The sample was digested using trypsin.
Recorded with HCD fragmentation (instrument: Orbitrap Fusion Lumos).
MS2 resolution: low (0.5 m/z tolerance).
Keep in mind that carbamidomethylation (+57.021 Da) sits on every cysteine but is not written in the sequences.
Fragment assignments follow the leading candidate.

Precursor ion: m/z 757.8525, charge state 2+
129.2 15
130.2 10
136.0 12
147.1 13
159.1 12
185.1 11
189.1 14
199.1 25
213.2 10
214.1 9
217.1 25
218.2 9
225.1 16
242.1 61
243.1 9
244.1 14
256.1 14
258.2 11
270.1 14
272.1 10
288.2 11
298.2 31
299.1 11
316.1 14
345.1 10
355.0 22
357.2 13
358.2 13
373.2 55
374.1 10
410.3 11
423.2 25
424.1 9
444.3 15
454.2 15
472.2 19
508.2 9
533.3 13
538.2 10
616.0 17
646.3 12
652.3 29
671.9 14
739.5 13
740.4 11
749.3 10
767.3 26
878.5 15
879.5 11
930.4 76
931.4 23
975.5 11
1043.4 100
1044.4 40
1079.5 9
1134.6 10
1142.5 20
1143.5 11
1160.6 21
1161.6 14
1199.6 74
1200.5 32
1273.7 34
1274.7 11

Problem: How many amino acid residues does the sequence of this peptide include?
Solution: The peptide is 13 residues long.

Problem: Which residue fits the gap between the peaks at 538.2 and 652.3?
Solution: The distance between the peaks is 114.1, which fits the residue mass of asparagine (N), 114.0.

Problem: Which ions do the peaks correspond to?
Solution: y1 147.1, y3 423.2, y4 538.2, y5 652.3, y6 767.3, y7 930.4, y8 1043.4, y9 1142.5, y10 1199.6, b2 217.1, b3 316.1, b4 373.2, b5 472.2, y1-H2O 129.2, y2-H2O 258.2, b2-H2O 199.1, b3-H2O 298.2, b5-H2O 454.2, a2 189.1, a3 288.2, a4 345.1, a5 444.3, Imm-Y 136.0, b4 iso1 374.1, y3 iso1 424.1, y7 iso1 931.4, y8 iso1 1044.4, y9 iso1 1143.5, y10 iso1 1200.5

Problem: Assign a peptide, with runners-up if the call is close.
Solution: DTVGVIYDNDFEK (0.99)

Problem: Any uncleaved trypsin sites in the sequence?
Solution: Zero.

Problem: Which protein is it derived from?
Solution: Protein phosphatase 1 regulatory subunit 3A (PPP1R3A, Q16821), residues 791 to 803.

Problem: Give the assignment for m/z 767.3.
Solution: For m/z 767.3, the assignment is y6: the last 6 residues (DNDFEK), charge 1+.